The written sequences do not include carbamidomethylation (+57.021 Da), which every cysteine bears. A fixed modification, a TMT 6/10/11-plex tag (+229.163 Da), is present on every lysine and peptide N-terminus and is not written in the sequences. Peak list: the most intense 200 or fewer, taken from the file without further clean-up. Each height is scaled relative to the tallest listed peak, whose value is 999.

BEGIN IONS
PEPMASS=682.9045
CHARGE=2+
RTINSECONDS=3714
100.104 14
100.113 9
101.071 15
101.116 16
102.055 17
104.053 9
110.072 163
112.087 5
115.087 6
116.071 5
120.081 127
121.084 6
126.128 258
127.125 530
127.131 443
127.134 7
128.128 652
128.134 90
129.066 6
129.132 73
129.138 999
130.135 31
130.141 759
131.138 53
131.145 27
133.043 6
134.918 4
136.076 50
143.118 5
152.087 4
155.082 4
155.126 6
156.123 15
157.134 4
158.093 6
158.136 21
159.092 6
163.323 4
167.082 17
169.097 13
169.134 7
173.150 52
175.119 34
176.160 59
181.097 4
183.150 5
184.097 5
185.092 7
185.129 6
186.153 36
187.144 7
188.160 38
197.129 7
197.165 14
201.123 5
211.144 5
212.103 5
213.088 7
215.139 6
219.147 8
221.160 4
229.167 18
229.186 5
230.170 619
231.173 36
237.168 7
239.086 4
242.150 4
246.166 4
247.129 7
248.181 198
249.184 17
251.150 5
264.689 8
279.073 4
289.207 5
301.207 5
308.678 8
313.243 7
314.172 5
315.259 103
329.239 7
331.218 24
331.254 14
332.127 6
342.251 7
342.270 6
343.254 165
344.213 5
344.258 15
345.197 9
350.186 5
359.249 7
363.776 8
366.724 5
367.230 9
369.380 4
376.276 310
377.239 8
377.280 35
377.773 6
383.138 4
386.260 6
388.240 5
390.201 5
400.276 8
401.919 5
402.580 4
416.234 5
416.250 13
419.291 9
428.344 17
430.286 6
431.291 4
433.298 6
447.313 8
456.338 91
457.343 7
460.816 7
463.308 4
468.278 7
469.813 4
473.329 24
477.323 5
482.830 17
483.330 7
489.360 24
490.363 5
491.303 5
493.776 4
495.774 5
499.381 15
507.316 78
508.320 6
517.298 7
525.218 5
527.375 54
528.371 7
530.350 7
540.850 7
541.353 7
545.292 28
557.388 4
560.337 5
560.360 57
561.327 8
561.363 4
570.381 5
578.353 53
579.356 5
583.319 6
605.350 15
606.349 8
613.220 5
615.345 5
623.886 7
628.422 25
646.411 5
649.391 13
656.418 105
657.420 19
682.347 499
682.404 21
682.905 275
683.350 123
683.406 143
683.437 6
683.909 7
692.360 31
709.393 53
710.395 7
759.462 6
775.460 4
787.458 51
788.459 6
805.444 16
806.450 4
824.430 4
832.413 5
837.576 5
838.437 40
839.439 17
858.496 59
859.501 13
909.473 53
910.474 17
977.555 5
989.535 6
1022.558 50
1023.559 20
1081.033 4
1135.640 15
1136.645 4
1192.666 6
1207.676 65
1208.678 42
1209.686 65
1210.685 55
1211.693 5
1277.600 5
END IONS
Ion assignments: immonium E = 102.055, immonium M = 104.053, tag reporter = 126.128, tag reporter = 127.125, tag reporter = 127.131, tag reporter = 127.134, tag reporter = 128.128, tag reporter = 128.134, tag reporter = 129.132, tag reporter = 129.138, tag reporter = 130.135, tag reporter = 130.141, tag reporter = 131.138, tag reporter = 131.145, intact tag = 230.170, intact tag 13C = 231.173, int(LAE) = 314.172, a1 = 315.259, int(AEM) = 332.127, b1 = 343.254, b1 13C = 344.258, y1-NH3 = 359.249, y1 = 376.276, y1 13C = 377.280, a2 = 428.344, b2 = 456.338, b2 13C = 457.343, a3 = 499.381, y2 = 507.316, y2 13C = 508.320, b3 = 527.375, y3-NH3 = 561.327, y3 = 578.353, y3 13C = 579.356, a4 = 628.422, b4 = 656.418, b4 13C = 657.420, precursor(2+) = 682.905, precursor(2+) 13C = 683.406, precursor(2+) 13C2 = 683.909, y4 = 709.393, y4 13C = 710.395, a5 = 759.462, b5 = 787.458, b5 13C = 788.459, y5 = 838.437, y5 13C = 839.439, b6 = 858.496, b6 13C = 859.501, y6 = 909.473, y6 13C = 910.474, b7 = 989.535, y7 = 1022.558, y7 13C = 1023.559
Leading candidate: LLAEMAMK
Confidence in the match: 99%
Alternative assignments: nothing close
Modifications: only the fixed ones | Calculated mass: 1363.7973 Da | Protein: Medium-chain specific acyl-CoA dehydrogenase, mitochondrial (Acadm, P45952) | Species: Mus musculus | Measured neutral mass: 1363.794 Da | Peptide ends: one end was not made by the enzyme | Order not fixed by the main ion series: none

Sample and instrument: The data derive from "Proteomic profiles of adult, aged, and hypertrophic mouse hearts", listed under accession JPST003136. Source species: Mus musculus. Conditions of this sample: strain: C57BL/6J; material: heart left ventricle. Proteins were digested with trypsin. Data were collected with HCD fragmentation on Q Exactive.